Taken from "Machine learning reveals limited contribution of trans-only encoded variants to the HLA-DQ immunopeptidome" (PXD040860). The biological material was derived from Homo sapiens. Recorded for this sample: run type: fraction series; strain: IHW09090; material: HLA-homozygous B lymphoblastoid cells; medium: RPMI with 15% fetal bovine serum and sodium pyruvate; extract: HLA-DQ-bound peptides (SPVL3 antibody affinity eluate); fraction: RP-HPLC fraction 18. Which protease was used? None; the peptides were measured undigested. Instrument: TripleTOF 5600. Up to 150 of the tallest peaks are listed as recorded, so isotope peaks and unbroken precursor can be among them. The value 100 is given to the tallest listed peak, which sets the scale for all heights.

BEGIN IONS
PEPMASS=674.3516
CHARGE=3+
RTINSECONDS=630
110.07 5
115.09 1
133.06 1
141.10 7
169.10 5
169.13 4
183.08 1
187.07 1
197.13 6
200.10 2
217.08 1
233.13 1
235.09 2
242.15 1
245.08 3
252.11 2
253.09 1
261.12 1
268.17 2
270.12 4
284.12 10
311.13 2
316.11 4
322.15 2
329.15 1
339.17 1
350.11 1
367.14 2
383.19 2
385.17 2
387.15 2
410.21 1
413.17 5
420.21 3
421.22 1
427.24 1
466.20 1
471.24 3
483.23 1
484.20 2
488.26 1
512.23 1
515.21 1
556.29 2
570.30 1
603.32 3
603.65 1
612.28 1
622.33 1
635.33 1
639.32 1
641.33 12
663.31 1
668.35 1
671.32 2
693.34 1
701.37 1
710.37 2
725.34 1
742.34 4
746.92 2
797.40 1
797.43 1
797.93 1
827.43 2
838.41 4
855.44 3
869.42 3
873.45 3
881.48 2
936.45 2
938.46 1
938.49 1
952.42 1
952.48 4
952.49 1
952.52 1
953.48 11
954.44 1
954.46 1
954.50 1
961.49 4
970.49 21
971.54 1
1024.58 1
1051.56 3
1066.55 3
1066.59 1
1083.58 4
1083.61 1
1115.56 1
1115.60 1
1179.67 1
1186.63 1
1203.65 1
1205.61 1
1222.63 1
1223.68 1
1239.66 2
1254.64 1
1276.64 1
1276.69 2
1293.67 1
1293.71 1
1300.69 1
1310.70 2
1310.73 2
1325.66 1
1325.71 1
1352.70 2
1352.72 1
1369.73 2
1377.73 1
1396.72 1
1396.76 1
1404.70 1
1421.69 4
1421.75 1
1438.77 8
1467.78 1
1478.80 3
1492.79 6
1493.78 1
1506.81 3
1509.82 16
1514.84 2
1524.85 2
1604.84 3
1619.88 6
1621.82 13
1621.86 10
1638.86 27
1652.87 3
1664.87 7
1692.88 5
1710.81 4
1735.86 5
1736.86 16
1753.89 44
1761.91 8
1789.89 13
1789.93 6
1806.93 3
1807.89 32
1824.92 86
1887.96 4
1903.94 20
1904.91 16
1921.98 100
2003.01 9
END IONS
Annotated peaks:
- y(1) +N, 133.06
- y(2) +H, 270.12
- y(4) +VN, 483.23
- y(6) +AR, 710.37
- y(7) +Y, 873.45
- y(8) +P, 970.49
- y(9) +I, 1083.58
- y(10) +R, 1239.66
- y(11) +A, 1310.70
- y(12) +Q, 1438.77
- y(13) +A, 1509.82
- y(14) +E, 1638.86
- y(15) +D, 1753.89
- y(16) +A, 1824.92
- y(17) +P, 1921.98
- y(17)++, 961.49
- y(17)+++, 641.33
- b(2) +VP, 197.13
- b(3) +A, 268.17
- b(4) +D, 383.19
- b(5) +E, 512.23
- b(9), 938.49
- b(10) +I, 1051.56
- y(2)-NH3, 253.09
- y(3)-NH3, 367.14
- y(4)-NH3, 466.20
- y(6)-NH3, 693.34
- y(8)-NH3, 953.48
- y(9)-NH3, 1066.55
- y(10)-NH3, 1222.63
- y(12)-NH3, 1421.75
- y(13)-NH3, 1492.79
- y(14)-NH3, 1621.82
- y(15)-H2O, 1735.86
- y(15)-NH3, 1736.86
- y(16)-H2O, 1806.93
- y(16)-NH3, 1807.89
- y(17)-H2O, 1903.94
- y(17)-NH3, 1904.91
- y(17)-H2O++, 952.48
- b(12)-H2O, 1293.67
- b(15)-H2O, 1619.88
- a(2), 169.13
- prec-H2O+++, 668.35
- internal PA-CO, 141.10
- internal PA, 169.10
- internal AD, 187.07
- internal AQ, 200.10
- internal DE-CO, 217.08
- internal PY-CO, 233.13
- internal DE, 245.08
- internal PY, 261.12
- internal ADE, 316.11
- internal EAQ, 329.15
- internal ADEA, 387.15
- internal PADE, 413.17
- internal AQAR, 427.24
- internal PYAR, 488.26
- internal PYARVN, 701.37
- imm. H, 110.07
- y(13)-NH3 isotope, 1493.78
Likeliest peptide: VPADEAQARIPYARVNHN (confidence 99%)
Mods: none | Formula: C87H137N29O27 | Monoisotopic mass: 2020.0239 Da | Precursor mass error: +4.5 ppm | Matched intensity: 73% | Backbone bonds with an ion: 15 of 17 | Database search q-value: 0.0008 | Organism: Homo sapiens | Residues the ladder does not order: A13-R14, V15-N16